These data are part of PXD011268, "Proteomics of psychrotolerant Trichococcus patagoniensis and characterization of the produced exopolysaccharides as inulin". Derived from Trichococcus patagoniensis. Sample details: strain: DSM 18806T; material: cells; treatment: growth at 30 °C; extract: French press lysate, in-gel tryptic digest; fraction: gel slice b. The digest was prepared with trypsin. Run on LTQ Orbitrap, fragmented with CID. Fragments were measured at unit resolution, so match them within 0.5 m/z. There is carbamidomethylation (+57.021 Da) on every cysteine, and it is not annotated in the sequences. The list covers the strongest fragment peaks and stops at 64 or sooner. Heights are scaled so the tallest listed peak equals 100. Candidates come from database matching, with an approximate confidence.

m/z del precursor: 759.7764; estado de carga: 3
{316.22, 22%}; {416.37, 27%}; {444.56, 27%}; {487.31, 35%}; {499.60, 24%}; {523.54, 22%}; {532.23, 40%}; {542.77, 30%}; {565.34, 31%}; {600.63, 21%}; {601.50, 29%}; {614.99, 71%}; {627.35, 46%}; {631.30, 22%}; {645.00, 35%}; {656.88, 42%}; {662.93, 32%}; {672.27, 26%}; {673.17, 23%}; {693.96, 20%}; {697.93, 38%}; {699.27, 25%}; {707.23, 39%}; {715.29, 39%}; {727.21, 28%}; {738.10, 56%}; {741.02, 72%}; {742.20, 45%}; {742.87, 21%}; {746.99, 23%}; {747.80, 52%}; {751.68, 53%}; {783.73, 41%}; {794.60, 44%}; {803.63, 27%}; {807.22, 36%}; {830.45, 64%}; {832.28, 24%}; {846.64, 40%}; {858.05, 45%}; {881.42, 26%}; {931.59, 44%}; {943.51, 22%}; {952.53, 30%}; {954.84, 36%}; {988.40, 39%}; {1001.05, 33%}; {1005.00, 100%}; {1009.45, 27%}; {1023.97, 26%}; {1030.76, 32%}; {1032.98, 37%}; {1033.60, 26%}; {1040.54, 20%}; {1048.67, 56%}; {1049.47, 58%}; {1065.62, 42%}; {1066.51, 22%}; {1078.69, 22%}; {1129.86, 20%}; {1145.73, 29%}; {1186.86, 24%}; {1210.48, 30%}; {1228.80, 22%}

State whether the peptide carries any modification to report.
None to report.

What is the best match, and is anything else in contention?
VIGVTGTNGKTTVTYLVEAILK
Match probability: 99%

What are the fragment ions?
y4 (444.56) | b12(2+) (565.34) | b13(2+) (614.99) | y6 (672.27) | b15(2+) (746.99) | b16(2+) (803.63) | y18(2+) (954.84) | y19(2+) (1005.00) | b20(2+) (1009.45) | y20(2+) (1032.98) | y9 (1049.47) | b13 (1228.80)

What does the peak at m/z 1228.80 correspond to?
The annotation at m/z 1228.80 is b13, which stands for the first 13 residues (VIGVTGTNGKTTV), charge 1+.

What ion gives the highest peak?
At m/z 1005.00 the ion is y19(2+), which denotes the last 19 residues (VTGTNGKTTVTYLVEAILK), charge 2+.

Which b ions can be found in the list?
b12, b13, b15, b16 and b20.

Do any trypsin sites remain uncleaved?
missed=1; after K10.